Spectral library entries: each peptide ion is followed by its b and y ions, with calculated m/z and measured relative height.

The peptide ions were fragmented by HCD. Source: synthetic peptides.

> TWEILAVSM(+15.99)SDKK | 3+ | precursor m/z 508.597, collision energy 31
147.113 (26) [y1]
275.208 (41) [y2]
288.134 (88) [b2]
312.655 (2) [y5++]
356.171 (16) [y6++]
390.235 (5) [y3]
405.705 (16) [y7++]
417.177 (29) [b3]
441.223 (25) [y8++]
477.267 (12) [y4]
497.766 (60) [y9++]
530.261 (12) [b4]
554.308 (33) [y10++]
618.829 (100) [y11++]
624.302 (13) [y5]
643.345 (8) [b5]
711.334 (78) [y6]
711.869 (19) [y12++]
714.382 (10) [b6]
810.403 (46) [y7]
813.451 (2) [b7]
881.440 (55) [y8]
994.524 (36) [y9]
1107.608 (4) [y10]

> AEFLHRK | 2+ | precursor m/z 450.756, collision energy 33
147.113 (19) [y1]
201.087 (73) [b2]
277.182 (16) [y4++]
303.214 (24) [y2]
348.155 (18) [b3]
350.716 (50) [y5++]
415.238 (17) [y6++]
440.273 (100) [y3]
553.357 (78) [y4]
598.298 (2) [b5]
700.425 (100) [y5]
829.468 (12) [y6]

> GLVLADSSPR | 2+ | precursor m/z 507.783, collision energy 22
171.113 (29) [b2]
270.181 (93) [b3]
272.172 (7) [y2]
359.204 (9) [y3]
373.196 (12) [y7++]
383.265 (23) [b4]
422.730 (45) [y8++]
446.236 (16) [y4]
454.302 (17) [b5]
561.263 (51) [y5]
569.329 (3) [b6]
632.300 (100) [y6]
656.361 (2) [b7]
743.393 (1) [b8]
745.384 (78) [y7]
844.452 (14) [y8]

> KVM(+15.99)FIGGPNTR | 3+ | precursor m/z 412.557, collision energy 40
175.119 (54) [y1]
188.107 (9) [b3++]
228.171 (5) [b2]
244.135 (34) [y4++]
272.646 (3) [y5++]
276.167 (20) [y2]
375.206 (27) [b3]
390.210 (66) [y3]
487.262 (42) [y4]
522.274 (30) [b4]
544.284 (20) [y5]
601.305 (100) [y6]
714.389 (2) [y7]

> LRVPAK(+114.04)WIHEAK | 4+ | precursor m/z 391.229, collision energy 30
135.600 (1) [b2++]
147.113 (23) [y1]
185.134 (3) [b3++]
218.150 (25) [y2]
233.660 (6) [b4++]
242.629 (9) [y4++]
269.179 (1) [b5++]
270.192 (56) [b2]
299.171 (5) [y5++]
347.193 (17) [y3]
369.261 (100) [b3]
390.248 (2) [b6++]
392.211 (18) [y6++]
398.552 (6) [y9+++]
483.288 (16) [b7++]
484.251 (54) [y4]
513.280 (12) [y7++]
537.351 (29) [b5]
548.799 (6) [y8++]
597.336 (37) [y5]
779.489 (2) [b6]
783.415 (30) [y6]